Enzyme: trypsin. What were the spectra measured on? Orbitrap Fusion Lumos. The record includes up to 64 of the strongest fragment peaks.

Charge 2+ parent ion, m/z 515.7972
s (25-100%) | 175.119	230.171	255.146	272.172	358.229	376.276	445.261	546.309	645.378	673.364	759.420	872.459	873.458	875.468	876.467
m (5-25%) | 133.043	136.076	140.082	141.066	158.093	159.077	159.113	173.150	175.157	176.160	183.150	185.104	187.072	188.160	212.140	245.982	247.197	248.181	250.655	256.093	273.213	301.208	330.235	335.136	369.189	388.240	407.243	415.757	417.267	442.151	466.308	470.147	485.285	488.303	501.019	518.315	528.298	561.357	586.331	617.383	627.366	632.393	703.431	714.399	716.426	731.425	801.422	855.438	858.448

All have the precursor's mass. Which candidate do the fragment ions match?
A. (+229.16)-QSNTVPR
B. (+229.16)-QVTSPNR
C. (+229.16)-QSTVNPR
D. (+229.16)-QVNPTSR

(C)

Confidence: very strong, 99%
Ion assignments:
- 230.171: cleaved tag
- 255.146: y2-NH3+
- 546.309: b3+
- 175.119: y1+
- 445.261: b2+
- 759.420: b5+
- 272.172: y2+
- 673.364: y6+
- 358.229: b1+
- 645.378: b4+
- 369.189: y3-NH3+
- 158.093: y1-NH3+
- 330.235: a1+
- 528.298: b3-H2O+
- 617.383: a4+
- 417.267: a2+
- 518.315: a3+
- 731.425: a5+
- 485.285: y4+
- 627.366: b4-H2O+
- 586.331: y5+